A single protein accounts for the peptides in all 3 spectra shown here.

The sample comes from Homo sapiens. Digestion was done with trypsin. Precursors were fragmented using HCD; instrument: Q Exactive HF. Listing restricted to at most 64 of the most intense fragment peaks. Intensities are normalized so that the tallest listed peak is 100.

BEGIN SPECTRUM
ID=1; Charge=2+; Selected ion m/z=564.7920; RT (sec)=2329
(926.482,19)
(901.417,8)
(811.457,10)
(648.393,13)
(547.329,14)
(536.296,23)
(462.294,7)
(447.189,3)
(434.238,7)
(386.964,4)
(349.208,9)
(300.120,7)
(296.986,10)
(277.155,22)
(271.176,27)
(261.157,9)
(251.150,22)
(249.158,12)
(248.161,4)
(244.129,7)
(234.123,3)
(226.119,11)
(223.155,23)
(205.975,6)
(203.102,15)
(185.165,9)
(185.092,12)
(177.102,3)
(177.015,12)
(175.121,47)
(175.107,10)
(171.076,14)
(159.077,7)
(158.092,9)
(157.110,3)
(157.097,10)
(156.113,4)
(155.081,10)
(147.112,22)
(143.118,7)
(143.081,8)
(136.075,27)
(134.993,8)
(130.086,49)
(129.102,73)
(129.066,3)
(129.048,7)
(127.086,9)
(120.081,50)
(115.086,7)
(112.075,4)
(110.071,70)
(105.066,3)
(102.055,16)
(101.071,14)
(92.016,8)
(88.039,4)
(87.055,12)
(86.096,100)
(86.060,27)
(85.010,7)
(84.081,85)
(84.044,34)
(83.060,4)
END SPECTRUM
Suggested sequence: TTDYSVLTTK, probability 99%
Interpreted peaks: 84.081: Imm-K-NH3; 86.096: Imm-L/I; 88.039: Imm-D; 129.102: y1-H2O+; 130.086: y1-NH3+; 136.075: Imm-Y; 147.112: y1+; 175.107: a2+; 185.092: b2-H2O+; 203.102: b2+; 248.161: y2+; 300.120: b3-H2O+; 349.208: y3+; 462.294: y4+; 648.393: y6+; 811.457: y7+; 926.482: y8+

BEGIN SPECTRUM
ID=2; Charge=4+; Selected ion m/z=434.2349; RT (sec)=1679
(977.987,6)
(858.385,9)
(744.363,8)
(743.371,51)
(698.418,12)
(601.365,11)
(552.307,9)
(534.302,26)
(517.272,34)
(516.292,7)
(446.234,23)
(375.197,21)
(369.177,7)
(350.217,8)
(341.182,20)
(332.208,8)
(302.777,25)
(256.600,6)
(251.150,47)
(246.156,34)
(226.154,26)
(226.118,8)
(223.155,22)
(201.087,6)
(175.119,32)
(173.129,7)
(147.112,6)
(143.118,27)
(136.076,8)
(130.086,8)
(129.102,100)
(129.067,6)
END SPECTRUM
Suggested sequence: HLVTTVPKDPEAAEAR, probability 99%
Interpreted peaks: 175.119: y1+; 201.087: int EA; 223.155: a2+; 226.154: int PK; 246.156: y2+; 251.150: b2+; 332.208: b3-H2O+; 341.182: int PKD; 350.217: b3+; 369.177: int PEAA; 375.197: y3+; 446.234: y4+; 517.272: y5+; 534.302: b5-H2O+; 552.307: b5+; 743.371: y7+; 858.385: y8+

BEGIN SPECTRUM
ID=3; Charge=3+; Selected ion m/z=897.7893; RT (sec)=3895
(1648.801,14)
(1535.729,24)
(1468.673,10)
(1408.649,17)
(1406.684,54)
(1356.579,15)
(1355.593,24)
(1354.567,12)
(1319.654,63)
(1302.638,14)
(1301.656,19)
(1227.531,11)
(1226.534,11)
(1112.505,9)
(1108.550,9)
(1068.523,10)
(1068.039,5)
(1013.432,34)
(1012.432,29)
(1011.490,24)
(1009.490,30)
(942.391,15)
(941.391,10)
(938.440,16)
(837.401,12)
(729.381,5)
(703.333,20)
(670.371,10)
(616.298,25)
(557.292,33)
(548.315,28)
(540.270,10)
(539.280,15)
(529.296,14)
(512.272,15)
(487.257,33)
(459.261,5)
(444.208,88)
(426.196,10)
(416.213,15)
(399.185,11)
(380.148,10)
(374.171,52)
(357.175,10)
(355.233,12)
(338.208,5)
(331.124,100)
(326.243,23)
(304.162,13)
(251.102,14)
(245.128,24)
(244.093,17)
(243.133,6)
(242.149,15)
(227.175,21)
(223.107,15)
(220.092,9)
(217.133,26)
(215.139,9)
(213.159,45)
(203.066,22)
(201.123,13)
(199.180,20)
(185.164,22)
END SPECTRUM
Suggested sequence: SDQLILPFELESPNVATSSDSGTRK, probability 99%
Interpreted peaks: 199.180: int LI-CO; 203.066: b2+; 215.139: int EL-CO; 217.133: int PF-CO; 227.175: int LI; 242.149: int QL; 243.133: int EL; 244.093: int DQ; 245.128: int PF; 331.124: b3+; 355.233: int QLI; 357.175: int DQL; 374.171: int PFE; 416.213: a4+; 426.196: b4-H2O+; 444.208: b4+; 487.257: int LPFE; 529.296: a5+; 539.280: b5-H2O+; 540.270: b5-NH3+; 548.315: y5+; 557.292: b5+; 616.298: int PFELE; 670.371: b6+; 703.333: int PFELES; 837.401: y8+; 1009.490: y10+; 1011.490: y19++; 1068.039: y20++; 1108.550: y11+; 1301.656: y13-H2O+; 1319.654: y13+; 1406.684: y14+; 1535.729: y15+; 1648.801: y16+

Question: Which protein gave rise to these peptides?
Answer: Versican core protein (VCAN, P13611).